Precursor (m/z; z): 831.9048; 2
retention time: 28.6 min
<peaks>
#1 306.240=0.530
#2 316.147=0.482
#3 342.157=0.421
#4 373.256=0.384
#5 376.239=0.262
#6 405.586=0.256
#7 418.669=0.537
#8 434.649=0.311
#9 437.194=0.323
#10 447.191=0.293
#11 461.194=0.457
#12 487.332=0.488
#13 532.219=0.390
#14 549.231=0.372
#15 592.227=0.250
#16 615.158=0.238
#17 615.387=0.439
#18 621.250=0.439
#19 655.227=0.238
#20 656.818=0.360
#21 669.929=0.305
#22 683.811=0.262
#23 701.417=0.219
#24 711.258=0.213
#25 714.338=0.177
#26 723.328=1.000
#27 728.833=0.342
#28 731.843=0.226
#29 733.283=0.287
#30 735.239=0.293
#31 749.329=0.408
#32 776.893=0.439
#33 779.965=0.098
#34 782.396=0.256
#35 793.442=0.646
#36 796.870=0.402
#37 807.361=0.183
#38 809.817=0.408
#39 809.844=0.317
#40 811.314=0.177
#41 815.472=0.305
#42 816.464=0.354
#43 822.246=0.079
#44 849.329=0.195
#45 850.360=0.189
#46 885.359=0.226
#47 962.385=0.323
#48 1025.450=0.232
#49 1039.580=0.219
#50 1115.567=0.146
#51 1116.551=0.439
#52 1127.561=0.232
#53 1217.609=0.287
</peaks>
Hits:
  SLDMTDNANSQLVVR: 0.99
Formula: C67H115N21O26S
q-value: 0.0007
From protein: Rho guanine nucleotide exchange factor 7 (Arhgef7, A0A8I6AP31)
Residues: 223-237
Fragment assignments: 316.147 (b(3)+); 373.256 (y(3)+); 447.191 (b(4)+); 701.417 (y(6)+); 723.328 (y(13)-NH3++); 731.843 (y(13)++); 815.472 (y(7)+); 962.385 (b(9)+); 1115.567 (y(10)+)

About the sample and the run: Sample from Rattus norvegicus. Conditions of this sample: material: primary oligodendrocyte culture cells; treatment: anti-PAK1 immunoprecipitation; time: 4 days in vitro; extract: PAK1 immunoprecipitate, in-gel trypsin digest. For digestion, trypsin was used. The peptides were measured on timsTOF Pro.